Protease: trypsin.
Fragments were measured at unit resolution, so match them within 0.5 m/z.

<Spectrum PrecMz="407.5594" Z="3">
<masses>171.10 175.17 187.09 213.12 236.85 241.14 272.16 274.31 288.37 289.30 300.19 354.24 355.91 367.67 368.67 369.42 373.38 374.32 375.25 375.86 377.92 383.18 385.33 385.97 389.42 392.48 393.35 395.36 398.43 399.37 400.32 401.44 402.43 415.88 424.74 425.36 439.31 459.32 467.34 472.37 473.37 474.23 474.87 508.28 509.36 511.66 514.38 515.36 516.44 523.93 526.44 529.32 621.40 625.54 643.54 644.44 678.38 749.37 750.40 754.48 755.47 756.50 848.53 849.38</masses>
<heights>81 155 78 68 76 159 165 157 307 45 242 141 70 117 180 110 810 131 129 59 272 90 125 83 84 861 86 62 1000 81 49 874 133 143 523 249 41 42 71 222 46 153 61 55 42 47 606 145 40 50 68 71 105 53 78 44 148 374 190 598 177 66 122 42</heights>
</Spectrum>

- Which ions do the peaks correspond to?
  175.17 -> y1 +R, 274.31 -> y2 +V, 373.38 -> y3 +V, 472.37 -> y4 +V, 236.85 -> y4^2, 272.16 -> y5^2 +A, 678.38 -> b6, 749.37 -> b7 +A, 848.53 -> b8 +V, 424.74 -> b8^2, 474.23 -> b9^2 +V, 523.93 -> b10^2 +V, 415.88 -> b8-H2O^2, 374.32 -> y3 iso1, 473.37 -> y4 iso1, 750.40 -> b7 iso1, 849.38 -> b8 iso1

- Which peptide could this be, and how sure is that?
  KGDVYDAVVVR, probability 0.99

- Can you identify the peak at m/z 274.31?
  That's y2 at m/z 274.31, in other words the last 2 residues (VR), charge 1+.